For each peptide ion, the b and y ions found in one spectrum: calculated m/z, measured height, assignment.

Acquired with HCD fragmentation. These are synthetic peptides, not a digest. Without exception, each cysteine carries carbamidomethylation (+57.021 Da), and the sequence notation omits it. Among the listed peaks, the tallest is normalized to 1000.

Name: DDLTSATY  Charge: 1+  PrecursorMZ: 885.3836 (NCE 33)
m/z 344.145, Int. 1000 = b3
m/z 445.193, Int. 820 = b4
m/z 283.129, Int. 660 = y2
m/z 231.061, Int. 500 = b2
m/z 182.081, Int. 250 = y1
m/z 603.262, Int. 130 = b6
m/z 704.310, Int. 110 = b7
m/z 532.225, Int. 90 = b5

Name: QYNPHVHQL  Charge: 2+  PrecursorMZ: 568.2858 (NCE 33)
m/z 397.219, Int. 1000 = y3
m/z 730.399, Int. 901 = y6
m/z 633.347, Int. 505 = y5
m/z 365.703, Int. 461 = y6²⁺
m/z 438.709, Int. 385 = b7²⁺
m/z 260.160, Int. 297 = y2
m/z 292.129, Int. 275 = b2
m/z 844.442, Int. 242 = y7
m/z 406.172, Int. 220 = b3
m/z 496.288, Int. 220 = y4
m/z 1007.506, Int. 143 = y8

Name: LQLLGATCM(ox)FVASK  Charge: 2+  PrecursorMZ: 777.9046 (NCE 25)
m/z 242.150, Int. 1000 = b2
m/z 355.234, Int. 890 = b3
m/z 1087.491, Int. 560 = y10
m/z 1200.575, Int. 260 = y11
m/z 1313.659, Int. 220 = y12
m/z 305.182, Int. 210 = y3
m/z 657.333, Int. 170 = y12²⁺
m/z 468.318, Int. 160 = b4
m/z 959.432, Int. 160 = y8
m/z 234.145, Int. 110 = y2
m/z 1030.470, Int. 100 = y9
m/z 858.385, Int. 70 = y7
m/z 404.250, Int. 50 = y4
m/z 596.377, Int. 50 = b6
m/z 600.791, Int. 50 = y11²⁺
m/z 147.113, Int. 40 = y1
m/z 525.340, Int. 40 = b5
m/z 1250.627, Int. 40 = b11
m/z 544.249, Int. 30 = y10²⁺
m/z 551.319, Int. 30 = y5
m/z 721.363, Int. 30 = y13²⁺
m/z 697.424, Int. 20 = b7
m/z 698.354, Int. 20 = y6
m/z 1321.664, Int. 10 = b12

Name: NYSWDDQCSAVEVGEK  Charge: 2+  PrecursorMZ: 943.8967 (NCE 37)
m/z 278.114, Int. 1000 = b2
m/z 432.245, Int. 990 = y4
m/z 333.177, Int. 980 = y3
m/z 561.288, Int. 690 = y5
m/z 147.113, Int. 490 = y1
m/z 660.356, Int. 370 = y6
m/z 818.425, Int. 370 = y8
m/z 365.146, Int. 340 = b3
m/z 731.393, Int. 270 = y7
m/z 1336.568, Int. 250 = y12
m/z 978.456, Int. 210 = y9
m/z 276.155, Int. 170 = y2
m/z 1106.515, Int. 120 = y10
m/z 1221.542, Int. 120 = y11